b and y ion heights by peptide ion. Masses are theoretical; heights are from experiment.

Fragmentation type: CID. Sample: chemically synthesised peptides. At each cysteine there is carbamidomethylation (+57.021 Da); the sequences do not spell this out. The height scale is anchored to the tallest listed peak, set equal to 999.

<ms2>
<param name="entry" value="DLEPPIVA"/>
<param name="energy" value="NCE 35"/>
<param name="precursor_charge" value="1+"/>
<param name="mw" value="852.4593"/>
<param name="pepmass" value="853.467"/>
<m_z>399.260 496.313 625.356 665.350 764.419</m_z>
<RelativeIntensity>20 999 40 320 929</RelativeIntensity>
<assignment>"y4" "y5" "y6" "b6" "b7"</assignment>
</ms2>

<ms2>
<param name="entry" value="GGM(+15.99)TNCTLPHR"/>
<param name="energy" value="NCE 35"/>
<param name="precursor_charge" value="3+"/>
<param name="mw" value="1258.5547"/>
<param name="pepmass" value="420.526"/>
<m_z>175.119 205.119 262.086 312.178 363.133 392.200 409.231 449.222 477.176 499.745 522.315 573.263 623.362 738.255</m_z>
<RelativeIntensity>20 60 80 40 110 60 999 100 10 759 320 290 20 40</RelativeIntensity>
<assignment>"y1" "y3²⁺" "b3" "y2" "b4" "y6²⁺" "y3" "y7²⁺" "b5" "y8²⁺" "y4" "y9²⁺" "y5" "b7"</assignment>
</ms2>

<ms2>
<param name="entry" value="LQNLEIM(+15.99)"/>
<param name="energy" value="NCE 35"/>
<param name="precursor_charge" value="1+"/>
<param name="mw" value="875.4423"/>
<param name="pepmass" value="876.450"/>
<m_z>279.137 356.193 408.180 469.277 521.264 598.320 635.307 711.404 763.365</m_z>
<RelativeIntensity>80 150 70 160 110 709 250 999 20</RelativeIntensity>
<assignment>"y2" "b3" "y3" "b4" "y4" "b5" "y5" "b6" "y6"</assignment>
</ms2>

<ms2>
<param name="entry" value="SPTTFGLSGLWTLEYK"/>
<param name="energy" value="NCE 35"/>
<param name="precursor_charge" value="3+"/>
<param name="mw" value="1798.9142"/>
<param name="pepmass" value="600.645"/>
<m_z>185.092 310.176 327.179 387.187 420.219 439.219 476.761 505.271 534.256 548.787 552.303 591.277 633.840 653.350 704.361 707.374 757.898 791.393 808.422 839.430 848.415 952.514 961.499 1009.535</m_z>
<RelativeIntensity>55 194 55 83 638 305 83 139 139 139 500 638 28 749 222 111 139 166 83 999 278 28 305 28</RelativeIntensity>
<assignment>"b2" "y2" "y5²⁺" "b4" "y6²⁺" "y3" "y7²⁺" "y8²⁺" "b5" "y9²⁺" "y4" "b6" "y11²⁺" "y5" "b7" "y12²⁺" "y13²⁺" "b8" "y14²⁺" "y6" "b9" "y7" "b10" "y8"</assignment>
</ms2>

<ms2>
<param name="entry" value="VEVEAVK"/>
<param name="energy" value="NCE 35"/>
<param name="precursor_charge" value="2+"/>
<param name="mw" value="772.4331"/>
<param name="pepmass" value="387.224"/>
<m_z>147.113 229.118 317.218 328.187 446.261 528.266 545.329 627.335 674.372</m_z>
<RelativeIntensity>20 500 30 40 80 20 999 20 150</RelativeIntensity>
<assignment>"y1" "b2" "y3" "b3" "y4" "b5" "y5" "b6" "y6"</assignment>
</ms2>

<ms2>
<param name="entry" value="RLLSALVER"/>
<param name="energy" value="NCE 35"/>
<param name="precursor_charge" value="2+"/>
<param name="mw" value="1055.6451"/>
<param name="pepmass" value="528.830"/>
<m_z>175.119 270.192 271.176 304.162 377.253 383.277 394.237 403.230 441.774 450.779 470.309 516.314 541.346 587.351 654.430 674.383 753.498 787.467 882.541 900.551</m_z>
<RelativeIntensity>420 50 20 30 20 60 10 70 40 20 90 110 150 90 500 250 569 440 999 579</RelativeIntensity>
<assignment>"y1" "b2" "b5²⁺" "y2" "b7²⁺" "b3" "y7²⁺" "y3" "b8²⁺" "y8²⁺" "b4" "y4" "b5" "y5" "b6" "y6" "b7" "y7" "b8" "y8"</assignment>
</ms2>

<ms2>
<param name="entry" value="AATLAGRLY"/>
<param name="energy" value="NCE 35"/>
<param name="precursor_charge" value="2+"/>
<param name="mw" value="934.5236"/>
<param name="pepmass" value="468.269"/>
<m_z>143.081 182.081 244.129 295.165 357.213 377.732 397.232 428.250 432.751 451.266 485.272 508.288 579.325 641.373 692.409 754.457 793.457</m_z>
<RelativeIntensity>10 190 100 130 180 100 390 539 40 60 20 999 649 150 130 350 80</RelativeIntensity>
<assignment>"b2" "y1" "b3" "y2" "b4" "b8²⁺" "y7²⁺" "b5" "y8²⁺" "y3" "b6" "y4" "y5" "b7" "y6" "b8" "y7"</assignment>
</ms2>

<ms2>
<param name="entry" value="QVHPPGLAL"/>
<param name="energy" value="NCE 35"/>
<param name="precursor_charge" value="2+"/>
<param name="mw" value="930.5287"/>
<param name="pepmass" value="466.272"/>
<m_z>132.102 203.139 228.134 316.223 352.708 365.193 400.724 402.242 470.297 567.350 704.409 729.404 800.441</m_z>
<RelativeIntensity>30 400 40 20 40 190 999 30 10 240 150 460 470</RelativeIntensity>
<assignment>"y1" "y2" "b2" "y3" "y7²⁺" "b3" "b8²⁺" "y8²⁺" "y5" "y6" "y7" "b7" "b8"</assignment>
</ms2>

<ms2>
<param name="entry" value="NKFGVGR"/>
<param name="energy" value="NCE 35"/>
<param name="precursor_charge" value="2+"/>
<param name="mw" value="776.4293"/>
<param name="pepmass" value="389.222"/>
<m_z>175.119 232.140 243.145 331.209 332.200 447.235 535.299 546.303</m_z>
<RelativeIntensity>70 40 190 30 130 10 999 20</RelativeIntensity>
<assignment>"y1" "y2" "b2" "y3" "y6²⁺" "b4" "y5" "b5"</assignment>
</ms2>

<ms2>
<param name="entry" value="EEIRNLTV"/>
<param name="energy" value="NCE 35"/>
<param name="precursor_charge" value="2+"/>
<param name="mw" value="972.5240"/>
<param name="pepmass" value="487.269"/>
<m_z>219.134 259.092 372.177 378.206 428.730 446.261 528.278 602.362 715.446 755.405 856.452</m_z>
<RelativeIntensity>845 77 77 77 999 77 38 230 192 461 269</RelativeIntensity>
<assignment>"y2" "b2" "b3" "b6²⁺" "b7²⁺" "y4" "b4" "y5" "y6" "b6" "b7"</assignment>
</ms2>

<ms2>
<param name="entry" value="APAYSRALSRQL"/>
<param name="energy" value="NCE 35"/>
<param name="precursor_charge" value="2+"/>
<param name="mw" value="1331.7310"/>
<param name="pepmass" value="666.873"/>
<m_z>240.134 403.198 416.262 465.778 490.230 503.294 537.296 547.309 582.828 601.325 616.378 631.354 646.331 687.415 717.368 830.452 917.484 1073.585</m_z>
<RelativeIntensity>48 48 48 48 48 190 999 190 95 999 143 238 333 380 48 238 95 48</RelativeIntensity>
<assignment>"b3" "b4" "y3" "y8²⁺" "b5" "y4" "b10²⁺" "y9²⁺" "y10²⁺" "b11²⁺" "y5" "y11²⁺" "b6" "y6" "b7" "b8" "b9" "b10"</assignment>
</ms2>

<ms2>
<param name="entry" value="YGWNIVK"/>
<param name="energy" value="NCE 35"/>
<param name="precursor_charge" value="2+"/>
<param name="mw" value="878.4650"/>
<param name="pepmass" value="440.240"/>
<m_z>147.113 221.092 246.181 330.197 359.265 407.171 473.308 521.214 634.298 659.388 716.409 733.367</m_z>
<RelativeIntensity>210 420 170 50 70 110 380 50 100 999 939 200</RelativeIntensity>
<assignment>"y1" "b2" "y2" "y5²⁺" "y3" "b3" "y4" "b4" "b5" "y5" "y6" "b6"</assignment>
</ms2>